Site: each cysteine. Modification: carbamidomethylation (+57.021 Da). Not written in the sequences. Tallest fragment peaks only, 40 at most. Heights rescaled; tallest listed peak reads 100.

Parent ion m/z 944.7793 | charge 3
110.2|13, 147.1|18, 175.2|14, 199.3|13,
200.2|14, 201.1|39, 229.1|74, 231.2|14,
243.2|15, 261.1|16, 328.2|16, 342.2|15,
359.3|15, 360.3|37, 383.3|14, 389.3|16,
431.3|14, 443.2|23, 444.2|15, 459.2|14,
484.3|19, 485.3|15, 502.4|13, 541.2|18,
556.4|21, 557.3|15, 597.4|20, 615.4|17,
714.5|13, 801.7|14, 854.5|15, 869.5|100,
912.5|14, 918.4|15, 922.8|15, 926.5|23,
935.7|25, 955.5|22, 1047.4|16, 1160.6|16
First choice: VEMVQIVRPEDSM[Oxidation]AALEEM[Oxidation]TGHAEK, probability 90%
Chemical formula: C117H194N32O43S3; Bond coverage: 11 of 24; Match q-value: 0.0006; Neutral mass: 2831.316 Da
What each peak is: 110.2 (H immonium), 147.1 (y1), 201.1 (a2), 229.1 (b2), 342.2 (b3-H2O), 360.3 (b3), 431.3 (a4), 459.2 (b4), 484.3 (y4), 541.2 (y5), 801.7 (b14 2+), 918.4 (y8), 955.5 (b8), 1047.4 (y9), 1160.6 (y10)

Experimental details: Conditions of this sample: organism: Salmonella enterica serovar Typhimurium; material: cells; medium: M9CA medium with glucose. The protease here was trypsin. Which instrument? Orbitrap Fusion Lumos. MS2 resolution: low (0.5 m/z tolerance).